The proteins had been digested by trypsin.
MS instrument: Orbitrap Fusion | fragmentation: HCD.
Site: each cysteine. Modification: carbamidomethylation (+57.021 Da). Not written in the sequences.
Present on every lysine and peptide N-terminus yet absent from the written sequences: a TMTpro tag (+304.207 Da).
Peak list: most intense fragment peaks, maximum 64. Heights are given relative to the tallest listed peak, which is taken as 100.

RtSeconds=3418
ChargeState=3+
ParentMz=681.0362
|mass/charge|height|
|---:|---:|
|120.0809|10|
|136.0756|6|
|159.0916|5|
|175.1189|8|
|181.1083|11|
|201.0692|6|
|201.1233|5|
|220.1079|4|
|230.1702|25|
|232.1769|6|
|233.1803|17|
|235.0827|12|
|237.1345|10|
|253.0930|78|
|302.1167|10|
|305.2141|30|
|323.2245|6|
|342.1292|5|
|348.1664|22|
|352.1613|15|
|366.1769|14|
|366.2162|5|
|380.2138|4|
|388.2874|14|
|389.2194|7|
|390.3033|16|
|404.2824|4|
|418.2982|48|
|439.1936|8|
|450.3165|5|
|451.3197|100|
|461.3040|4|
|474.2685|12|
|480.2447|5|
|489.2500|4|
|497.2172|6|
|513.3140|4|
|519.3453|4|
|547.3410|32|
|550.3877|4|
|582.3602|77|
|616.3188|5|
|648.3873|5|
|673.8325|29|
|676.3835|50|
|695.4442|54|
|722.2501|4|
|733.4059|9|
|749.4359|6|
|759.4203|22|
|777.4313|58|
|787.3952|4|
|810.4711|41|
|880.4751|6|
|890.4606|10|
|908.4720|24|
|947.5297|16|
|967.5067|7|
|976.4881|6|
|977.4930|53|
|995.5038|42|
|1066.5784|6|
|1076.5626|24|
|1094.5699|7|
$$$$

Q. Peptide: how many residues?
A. 12 residues.

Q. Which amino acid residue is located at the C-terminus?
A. K (lysine).

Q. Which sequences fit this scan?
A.
  IEETMSVHDIMK: 99%

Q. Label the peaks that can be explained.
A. 237.13 internal VH | 253.09 internal HD | 305.21 tag ion | 352.16 internal VHD | 366.18 internal HDI | 390.30 a1 | 418.30 b1 | 439.19 internal SVHD | 451.32 y1 | 474.27 y5++ | 497.22 internal HDIM | 519.35 a2 | 547.34 b2 | 582.36 y2 | 616.32 b8++ | 648.39 a3 | 673.83 b9++ | 676.38 b3 | 695.44 y3 | 749.44 a4 | 759.42 b4-H2O | 777.43 b4 | 810.47 y4 | 880.48 a5 | 890.46 b5-H2O | 908.47 b5 | 947.53 y5 | 967.51 a6 | 977.49 b6-H2O | 995.50 b6 | 1066.58 a7 | 1076.56 b7-H2O | 1094.57 b7

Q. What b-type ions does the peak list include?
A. b1, b2, b3, b4, b5, b6, b7, b8 and b9.

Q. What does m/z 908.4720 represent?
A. The peak at m/z 908.4720 is b5: the first 5 residues (IEETM), charge 1+.